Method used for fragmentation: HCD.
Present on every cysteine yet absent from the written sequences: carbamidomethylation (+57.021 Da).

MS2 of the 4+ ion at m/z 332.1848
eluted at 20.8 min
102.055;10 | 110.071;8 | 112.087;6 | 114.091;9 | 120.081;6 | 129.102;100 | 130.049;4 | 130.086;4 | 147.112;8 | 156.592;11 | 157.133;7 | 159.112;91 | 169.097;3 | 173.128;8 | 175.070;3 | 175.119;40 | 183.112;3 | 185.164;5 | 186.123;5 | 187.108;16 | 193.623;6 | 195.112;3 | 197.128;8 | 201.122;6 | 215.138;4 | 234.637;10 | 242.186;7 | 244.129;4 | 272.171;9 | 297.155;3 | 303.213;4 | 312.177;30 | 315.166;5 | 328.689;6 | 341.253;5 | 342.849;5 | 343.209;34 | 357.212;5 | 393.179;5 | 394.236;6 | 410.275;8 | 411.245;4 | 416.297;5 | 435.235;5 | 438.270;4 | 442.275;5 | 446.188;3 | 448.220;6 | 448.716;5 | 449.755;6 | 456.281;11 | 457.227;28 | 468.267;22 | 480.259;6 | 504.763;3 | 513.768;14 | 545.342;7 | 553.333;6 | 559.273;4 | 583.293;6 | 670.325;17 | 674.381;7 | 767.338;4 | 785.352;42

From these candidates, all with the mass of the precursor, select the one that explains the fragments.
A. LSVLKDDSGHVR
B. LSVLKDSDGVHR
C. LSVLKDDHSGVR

Final answer: B, LSVLKDSDGVHR. b and y ions matched to peaks: 11 for A, 14 for B and 8 for C.

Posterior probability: 99%
Interpreted peaks: 110.071 = H immonium, 112.087 = R-NH3 immonium, 156.592 = y2++, 173.128 = a2, 175.119 = y1, 183.112 = b2-H2O, 201.122 = b2, 234.637 = y4++, 312.177 = y2, 341.253 = int(VLK), 342.849 = y9+++, 357.212 = int(LKD), 393.179 = y7++, 411.245 = y3, 446.188 = int(KDSD), 448.220 = y8-H2O++, 448.716 = y8-NH3++, 456.281 = int(VLKD), 457.227 = y8++, 468.267 = y4, 504.763 = y9-H2O++, 513.768 = y9++, 583.293 = y5, 670.325 = y6, 767.338 = y7-H2O, 785.352 = y7